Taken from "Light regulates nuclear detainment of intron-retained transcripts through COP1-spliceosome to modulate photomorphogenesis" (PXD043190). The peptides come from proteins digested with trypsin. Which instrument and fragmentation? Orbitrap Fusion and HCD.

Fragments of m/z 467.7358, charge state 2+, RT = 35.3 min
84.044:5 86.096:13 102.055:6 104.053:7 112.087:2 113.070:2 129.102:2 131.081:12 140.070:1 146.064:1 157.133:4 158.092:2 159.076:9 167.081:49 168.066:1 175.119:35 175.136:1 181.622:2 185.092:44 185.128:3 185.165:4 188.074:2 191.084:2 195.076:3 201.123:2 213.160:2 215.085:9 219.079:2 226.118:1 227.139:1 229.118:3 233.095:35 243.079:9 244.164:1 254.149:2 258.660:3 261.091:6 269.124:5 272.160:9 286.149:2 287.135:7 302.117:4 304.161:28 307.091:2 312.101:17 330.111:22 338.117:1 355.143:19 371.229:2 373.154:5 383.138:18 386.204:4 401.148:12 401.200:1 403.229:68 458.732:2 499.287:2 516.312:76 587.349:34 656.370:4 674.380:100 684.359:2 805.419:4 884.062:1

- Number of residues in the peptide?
  Length: 8 residues.

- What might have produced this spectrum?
  EMSALVER
Probability: 99%
Other candidates: none in contention

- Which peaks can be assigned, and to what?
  [(84.044, "imm. E-H2O"), (86.096, "imm. L/I"), (102.055, "a1+"), (104.053, "imm. M"), (112.087, "imm. R-NH3"), (131.081, "int. SA-CO"), (157.133, "int. AL-CO"), (158.092, "y1-NH3+"), (159.076, "int. SA"), (175.119, "y1+"), (185.128, "int. AL"), (185.165, "int. LV-CO"), (191.084, "int. MS-CO"), (201.123, "int. VE-CO"), (213.160, "int. LV"), (219.079, "int. MS"), (229.118, "int. VE"), (233.095, "a2+"), (243.079, "b2-H2O+"), (254.149, "int. SAL-H2O"), (258.660, "y4++"), (261.091, "b2+"), (272.160, "int. SAL"), (286.149, "y2-H2O+"), (287.135, "y2-NH3+"), (304.161, "y2+"), (330.111, "b3-H2O+"), (371.229, "int. SALV"), (386.204, "y3-NH3+"), (401.148, "b4-H2O+"), (403.229, "y3+"), (458.732, "p-H2O++"), (499.287, "y4-NH3+"), (516.312, "y4+"), (587.349, "y5+"), (656.370, "y6-H2O+"), (674.380, "y6+"), (805.419, "y7+")]

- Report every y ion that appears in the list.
  y1, y2, y3, y4, y5, y6 and y7.

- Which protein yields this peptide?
  Probable methyltransferase PMT3 (At4g14360, Q93YV7), residues 325 to 332; it is shared, with other genes numbering 4.

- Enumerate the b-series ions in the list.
  b2.